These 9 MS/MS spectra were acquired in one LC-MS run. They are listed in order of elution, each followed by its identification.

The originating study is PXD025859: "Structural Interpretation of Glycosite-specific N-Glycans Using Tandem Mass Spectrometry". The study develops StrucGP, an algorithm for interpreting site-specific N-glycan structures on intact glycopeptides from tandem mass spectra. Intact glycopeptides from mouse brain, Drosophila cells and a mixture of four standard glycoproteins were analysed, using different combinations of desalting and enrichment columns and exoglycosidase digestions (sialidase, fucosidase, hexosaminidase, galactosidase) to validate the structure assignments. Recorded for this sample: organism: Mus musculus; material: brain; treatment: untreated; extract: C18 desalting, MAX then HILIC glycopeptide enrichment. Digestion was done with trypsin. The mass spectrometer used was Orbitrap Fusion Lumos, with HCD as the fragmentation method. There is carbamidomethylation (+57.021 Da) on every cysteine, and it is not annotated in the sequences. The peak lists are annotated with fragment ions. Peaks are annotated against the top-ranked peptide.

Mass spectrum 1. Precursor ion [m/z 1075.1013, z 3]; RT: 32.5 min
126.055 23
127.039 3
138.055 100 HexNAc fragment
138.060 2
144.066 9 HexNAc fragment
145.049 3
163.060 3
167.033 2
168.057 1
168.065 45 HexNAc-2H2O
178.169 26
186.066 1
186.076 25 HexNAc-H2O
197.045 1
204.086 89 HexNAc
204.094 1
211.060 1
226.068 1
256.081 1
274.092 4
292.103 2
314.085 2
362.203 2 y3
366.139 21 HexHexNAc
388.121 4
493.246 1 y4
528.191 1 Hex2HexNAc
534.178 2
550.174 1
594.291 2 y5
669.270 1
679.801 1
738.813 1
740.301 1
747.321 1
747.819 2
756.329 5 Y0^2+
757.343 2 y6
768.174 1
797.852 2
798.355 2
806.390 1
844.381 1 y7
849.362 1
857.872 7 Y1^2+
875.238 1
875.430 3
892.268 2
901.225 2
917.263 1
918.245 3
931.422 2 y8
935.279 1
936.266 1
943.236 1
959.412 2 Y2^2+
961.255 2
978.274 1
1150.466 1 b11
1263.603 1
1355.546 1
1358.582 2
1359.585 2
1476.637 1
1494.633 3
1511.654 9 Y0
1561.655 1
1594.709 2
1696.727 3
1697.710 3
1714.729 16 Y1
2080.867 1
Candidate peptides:
- GGTHNNSSYTMNTK, glycosylated (about 1712 Da of glycan, composition uncertain) (0.90)

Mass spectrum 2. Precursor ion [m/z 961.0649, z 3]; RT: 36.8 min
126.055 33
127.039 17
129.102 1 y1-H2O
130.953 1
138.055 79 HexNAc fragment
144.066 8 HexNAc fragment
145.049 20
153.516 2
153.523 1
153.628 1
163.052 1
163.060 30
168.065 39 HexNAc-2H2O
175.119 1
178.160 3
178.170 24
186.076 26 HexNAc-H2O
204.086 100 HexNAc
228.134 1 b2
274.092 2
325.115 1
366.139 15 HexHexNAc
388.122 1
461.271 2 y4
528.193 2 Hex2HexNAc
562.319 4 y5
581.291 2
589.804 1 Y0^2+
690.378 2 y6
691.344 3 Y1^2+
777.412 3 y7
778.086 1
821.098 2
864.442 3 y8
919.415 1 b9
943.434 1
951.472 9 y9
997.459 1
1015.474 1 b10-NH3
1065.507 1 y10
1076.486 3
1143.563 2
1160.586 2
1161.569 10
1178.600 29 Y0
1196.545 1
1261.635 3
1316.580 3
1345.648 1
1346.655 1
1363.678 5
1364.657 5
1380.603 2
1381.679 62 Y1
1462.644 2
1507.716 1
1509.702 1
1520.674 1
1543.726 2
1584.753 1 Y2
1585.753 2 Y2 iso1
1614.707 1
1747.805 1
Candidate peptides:
- LN[Glycan:HexNAc2Hex8]SSSQTNSLK (0.90)
Monoisotopic mass: 2880.1752 Da | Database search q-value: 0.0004

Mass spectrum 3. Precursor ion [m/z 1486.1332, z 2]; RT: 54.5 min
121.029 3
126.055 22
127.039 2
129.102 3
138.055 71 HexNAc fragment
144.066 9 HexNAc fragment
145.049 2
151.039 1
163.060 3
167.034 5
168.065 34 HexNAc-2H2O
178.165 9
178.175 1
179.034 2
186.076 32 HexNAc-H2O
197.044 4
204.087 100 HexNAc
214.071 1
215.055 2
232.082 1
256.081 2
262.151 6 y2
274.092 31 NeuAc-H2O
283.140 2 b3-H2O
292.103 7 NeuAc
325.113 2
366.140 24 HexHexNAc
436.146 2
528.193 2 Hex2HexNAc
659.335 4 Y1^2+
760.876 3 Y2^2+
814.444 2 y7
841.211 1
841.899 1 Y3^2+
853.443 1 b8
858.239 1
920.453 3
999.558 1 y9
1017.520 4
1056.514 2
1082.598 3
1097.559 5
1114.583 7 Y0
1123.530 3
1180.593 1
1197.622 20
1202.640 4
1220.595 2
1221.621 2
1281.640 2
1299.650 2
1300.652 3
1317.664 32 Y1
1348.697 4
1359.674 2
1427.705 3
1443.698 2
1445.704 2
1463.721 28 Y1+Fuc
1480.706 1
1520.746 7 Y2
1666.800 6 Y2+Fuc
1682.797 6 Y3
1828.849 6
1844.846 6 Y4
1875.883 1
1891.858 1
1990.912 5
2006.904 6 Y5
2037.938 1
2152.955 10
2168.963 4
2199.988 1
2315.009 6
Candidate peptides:
- DGKPLLN[Glycan:HexNAc3Hex5Fuc1NeuAc1]DSR (0.90)
Monoisotopic mass: 2970.2334 Da | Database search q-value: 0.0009

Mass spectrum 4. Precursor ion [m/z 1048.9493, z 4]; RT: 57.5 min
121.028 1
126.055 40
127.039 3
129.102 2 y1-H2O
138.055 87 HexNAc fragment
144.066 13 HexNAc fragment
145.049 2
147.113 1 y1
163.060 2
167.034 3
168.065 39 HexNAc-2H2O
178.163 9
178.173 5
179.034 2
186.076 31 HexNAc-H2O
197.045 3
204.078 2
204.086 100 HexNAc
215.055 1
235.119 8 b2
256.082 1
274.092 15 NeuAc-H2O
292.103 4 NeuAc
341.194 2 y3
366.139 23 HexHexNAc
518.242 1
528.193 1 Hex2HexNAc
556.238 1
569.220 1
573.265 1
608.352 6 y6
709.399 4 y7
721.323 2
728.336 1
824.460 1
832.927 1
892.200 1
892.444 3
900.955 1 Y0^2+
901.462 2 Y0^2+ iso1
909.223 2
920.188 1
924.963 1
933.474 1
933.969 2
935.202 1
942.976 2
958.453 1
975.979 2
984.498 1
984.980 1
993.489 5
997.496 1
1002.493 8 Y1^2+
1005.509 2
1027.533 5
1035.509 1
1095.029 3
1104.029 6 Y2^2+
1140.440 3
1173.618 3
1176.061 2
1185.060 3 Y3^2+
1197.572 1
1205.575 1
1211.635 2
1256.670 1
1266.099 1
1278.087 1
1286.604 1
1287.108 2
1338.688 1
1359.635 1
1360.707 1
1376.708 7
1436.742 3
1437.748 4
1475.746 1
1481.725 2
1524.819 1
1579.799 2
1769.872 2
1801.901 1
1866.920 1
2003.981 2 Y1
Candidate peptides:
- HPSDNNTNLVTPAVGHK plus an N-glycan near 2392 Da; its composition is open (0.90)

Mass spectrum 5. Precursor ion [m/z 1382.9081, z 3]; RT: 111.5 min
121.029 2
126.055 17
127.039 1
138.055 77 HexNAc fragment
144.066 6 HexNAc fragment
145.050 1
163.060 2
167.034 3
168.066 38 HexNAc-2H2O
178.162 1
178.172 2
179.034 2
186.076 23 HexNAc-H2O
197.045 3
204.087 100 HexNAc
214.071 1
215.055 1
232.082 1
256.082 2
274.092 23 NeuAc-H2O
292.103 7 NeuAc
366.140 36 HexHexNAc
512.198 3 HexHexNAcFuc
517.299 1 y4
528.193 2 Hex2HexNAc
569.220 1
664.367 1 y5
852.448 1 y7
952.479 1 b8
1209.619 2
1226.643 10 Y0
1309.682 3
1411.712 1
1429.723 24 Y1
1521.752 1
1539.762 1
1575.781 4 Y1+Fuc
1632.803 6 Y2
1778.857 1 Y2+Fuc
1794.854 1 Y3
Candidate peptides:
- FIN[Glycan:HexNAc6Hex6Fuc1NeuAc2]STFLEQK picked at isotope +1 (0.90)
Monoisotopic mass: 4144.6762 Da | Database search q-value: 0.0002

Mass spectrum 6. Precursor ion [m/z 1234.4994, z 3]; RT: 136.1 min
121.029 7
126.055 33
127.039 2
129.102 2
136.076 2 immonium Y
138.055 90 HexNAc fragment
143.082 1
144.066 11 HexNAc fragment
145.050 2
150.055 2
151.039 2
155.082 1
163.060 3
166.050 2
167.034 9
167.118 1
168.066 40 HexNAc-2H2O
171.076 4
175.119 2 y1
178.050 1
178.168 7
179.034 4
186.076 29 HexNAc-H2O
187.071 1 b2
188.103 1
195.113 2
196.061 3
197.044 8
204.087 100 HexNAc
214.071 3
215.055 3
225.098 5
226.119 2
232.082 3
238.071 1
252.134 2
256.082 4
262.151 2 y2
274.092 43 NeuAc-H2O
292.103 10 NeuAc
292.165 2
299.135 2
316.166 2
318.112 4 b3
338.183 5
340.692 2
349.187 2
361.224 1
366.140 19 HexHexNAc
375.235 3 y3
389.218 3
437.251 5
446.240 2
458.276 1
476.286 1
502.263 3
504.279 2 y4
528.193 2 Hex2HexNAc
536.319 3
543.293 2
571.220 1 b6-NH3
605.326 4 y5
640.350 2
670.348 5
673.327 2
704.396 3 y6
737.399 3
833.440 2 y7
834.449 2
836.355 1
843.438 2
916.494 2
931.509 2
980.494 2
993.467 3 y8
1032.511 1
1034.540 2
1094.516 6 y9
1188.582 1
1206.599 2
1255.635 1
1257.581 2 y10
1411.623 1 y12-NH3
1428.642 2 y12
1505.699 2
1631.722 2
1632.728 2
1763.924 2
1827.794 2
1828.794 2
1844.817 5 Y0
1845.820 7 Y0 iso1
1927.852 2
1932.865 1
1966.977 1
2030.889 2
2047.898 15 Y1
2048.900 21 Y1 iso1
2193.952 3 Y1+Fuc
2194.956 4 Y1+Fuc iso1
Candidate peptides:
- DAMVGN[Glycan:HexNAc3Hex5Fuc1NeuAc1]YTCEVTELSR (0.90)
Monoisotopic mass: 3700.4636 Da | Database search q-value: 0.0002

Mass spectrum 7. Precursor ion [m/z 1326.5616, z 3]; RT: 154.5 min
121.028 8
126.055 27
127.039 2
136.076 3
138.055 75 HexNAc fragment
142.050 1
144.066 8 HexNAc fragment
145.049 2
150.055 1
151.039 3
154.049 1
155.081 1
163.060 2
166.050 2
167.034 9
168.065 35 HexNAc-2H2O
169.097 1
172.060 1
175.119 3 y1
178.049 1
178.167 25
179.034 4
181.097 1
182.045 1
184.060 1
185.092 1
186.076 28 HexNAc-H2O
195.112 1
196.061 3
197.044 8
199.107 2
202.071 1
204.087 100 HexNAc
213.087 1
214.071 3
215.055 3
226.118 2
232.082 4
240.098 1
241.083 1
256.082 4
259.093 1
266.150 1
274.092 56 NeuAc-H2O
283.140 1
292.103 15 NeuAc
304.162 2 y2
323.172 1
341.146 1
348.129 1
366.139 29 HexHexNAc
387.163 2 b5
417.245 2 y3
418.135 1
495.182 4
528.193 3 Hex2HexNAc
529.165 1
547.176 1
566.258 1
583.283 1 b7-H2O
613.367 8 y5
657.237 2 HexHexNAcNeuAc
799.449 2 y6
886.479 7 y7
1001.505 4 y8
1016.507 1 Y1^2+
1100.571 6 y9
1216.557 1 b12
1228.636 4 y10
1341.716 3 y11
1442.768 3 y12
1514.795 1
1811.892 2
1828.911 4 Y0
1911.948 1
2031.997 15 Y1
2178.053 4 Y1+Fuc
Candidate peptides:
- SGGN[Glycan:HexNAc3Hex5Fuc1NeuAc2]ATLQVDSWPVIER picked at isotope +1 (0.90)
Monoisotopic mass: 3975.6625 Da | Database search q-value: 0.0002

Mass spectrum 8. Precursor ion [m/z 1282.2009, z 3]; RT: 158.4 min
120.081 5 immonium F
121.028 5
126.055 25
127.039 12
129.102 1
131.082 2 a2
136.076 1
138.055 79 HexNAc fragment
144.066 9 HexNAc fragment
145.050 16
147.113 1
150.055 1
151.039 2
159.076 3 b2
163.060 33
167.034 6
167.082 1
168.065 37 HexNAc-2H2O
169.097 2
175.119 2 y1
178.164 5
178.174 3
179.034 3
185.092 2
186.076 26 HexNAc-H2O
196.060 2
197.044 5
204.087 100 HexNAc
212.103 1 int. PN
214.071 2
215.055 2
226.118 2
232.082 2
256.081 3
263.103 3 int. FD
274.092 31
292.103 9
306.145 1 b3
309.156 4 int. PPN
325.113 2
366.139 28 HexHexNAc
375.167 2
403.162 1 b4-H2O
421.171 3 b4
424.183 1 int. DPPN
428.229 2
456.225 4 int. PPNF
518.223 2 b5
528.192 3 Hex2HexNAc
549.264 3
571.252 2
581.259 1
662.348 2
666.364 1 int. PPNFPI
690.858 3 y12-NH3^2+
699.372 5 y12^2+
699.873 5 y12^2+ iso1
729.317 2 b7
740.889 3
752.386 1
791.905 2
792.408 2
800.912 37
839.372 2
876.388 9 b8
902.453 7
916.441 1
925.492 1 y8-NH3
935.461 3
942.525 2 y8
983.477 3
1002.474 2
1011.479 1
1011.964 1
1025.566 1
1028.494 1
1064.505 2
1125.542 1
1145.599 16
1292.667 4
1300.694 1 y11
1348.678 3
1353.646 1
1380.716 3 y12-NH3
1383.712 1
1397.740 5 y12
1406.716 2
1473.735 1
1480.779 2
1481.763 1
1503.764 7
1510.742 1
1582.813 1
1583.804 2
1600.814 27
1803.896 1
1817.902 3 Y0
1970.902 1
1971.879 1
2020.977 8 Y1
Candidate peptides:
- SAFDPPNFPICLLGNR carrying about 2027 Da of N-glycan of unsettled composition (0.90)

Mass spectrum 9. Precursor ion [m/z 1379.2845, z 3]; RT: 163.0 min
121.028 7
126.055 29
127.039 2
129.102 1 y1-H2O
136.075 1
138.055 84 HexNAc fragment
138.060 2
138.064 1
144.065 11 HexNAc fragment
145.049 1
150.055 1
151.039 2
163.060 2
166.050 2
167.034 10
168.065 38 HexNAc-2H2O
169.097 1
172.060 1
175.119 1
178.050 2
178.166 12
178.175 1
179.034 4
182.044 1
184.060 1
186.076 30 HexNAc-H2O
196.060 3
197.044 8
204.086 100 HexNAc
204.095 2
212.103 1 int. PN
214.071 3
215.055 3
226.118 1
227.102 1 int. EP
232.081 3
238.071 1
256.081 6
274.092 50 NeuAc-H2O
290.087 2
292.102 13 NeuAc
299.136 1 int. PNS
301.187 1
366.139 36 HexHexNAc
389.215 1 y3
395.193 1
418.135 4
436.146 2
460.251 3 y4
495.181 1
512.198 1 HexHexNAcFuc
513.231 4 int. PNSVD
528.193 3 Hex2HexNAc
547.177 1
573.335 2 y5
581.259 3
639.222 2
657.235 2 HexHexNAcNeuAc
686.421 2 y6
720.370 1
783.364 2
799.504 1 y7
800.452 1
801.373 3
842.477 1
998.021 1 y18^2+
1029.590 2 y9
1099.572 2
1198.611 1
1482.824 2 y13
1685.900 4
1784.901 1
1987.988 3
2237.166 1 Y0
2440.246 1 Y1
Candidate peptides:
- LEPNSVDPEN[Glycan:HexNAc4Hex4Fuc1NeuAc1]ITEILIANQK picked at isotope +1 (0.90)
Monoisotopic mass: 4133.8408 Da | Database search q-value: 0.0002